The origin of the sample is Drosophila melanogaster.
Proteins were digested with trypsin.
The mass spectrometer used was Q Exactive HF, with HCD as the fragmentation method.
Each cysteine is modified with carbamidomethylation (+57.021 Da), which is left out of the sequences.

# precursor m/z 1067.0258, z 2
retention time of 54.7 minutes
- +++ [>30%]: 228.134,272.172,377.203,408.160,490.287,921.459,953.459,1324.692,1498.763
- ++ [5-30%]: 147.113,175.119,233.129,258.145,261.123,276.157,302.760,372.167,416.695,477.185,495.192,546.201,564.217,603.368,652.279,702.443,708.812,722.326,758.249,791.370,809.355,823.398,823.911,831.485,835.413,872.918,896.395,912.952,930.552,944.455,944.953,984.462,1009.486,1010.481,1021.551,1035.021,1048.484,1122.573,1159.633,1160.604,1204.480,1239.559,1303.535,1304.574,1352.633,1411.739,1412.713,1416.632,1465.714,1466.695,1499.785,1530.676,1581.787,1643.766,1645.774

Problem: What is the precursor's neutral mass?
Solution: 2132.037 Da [(m/z − 1.00728) × 2].

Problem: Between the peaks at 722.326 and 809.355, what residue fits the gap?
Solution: The difference is 87.029, which corresponds to serine (S), residue mass 87.032.

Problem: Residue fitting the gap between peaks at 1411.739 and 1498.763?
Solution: The step is 87.024; serine (S) has residue mass 87.032 and matches it.

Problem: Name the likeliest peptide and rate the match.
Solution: INPYM(ox)SSPCHVEVILTEK, 0.99

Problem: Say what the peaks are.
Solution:
147.113 → y1
228.134 → b2
233.129 → internal PY-CO
258.145 → y2-H2O
261.123 → internal PY
276.157 → y2
377.203 → y3
408.160 → internal PYM(ox)
490.287 → y4
495.192 → internal PYM(ox)S
603.368 → y5
702.443 → y6
722.326 → b6
809.355 → b7
823.398 → y14²⁺
831.485 → y7
921.459 → y16-CH4SO²⁺
930.552 → y8
944.455 → y16-H2O²⁺
944.953 → y16-NH3²⁺
953.459 → y16²⁺
1010.481 → y17²⁺
1035.021 → parent-CH4SO²⁺
1324.692 → y11
1411.739 → y12
1498.763 → y13
1530.676 → b13
1643.766 → b14
1645.774 → y14

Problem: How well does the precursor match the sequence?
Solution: Against the calculated m/z of 1067.0214, the error is +4.1 ppm.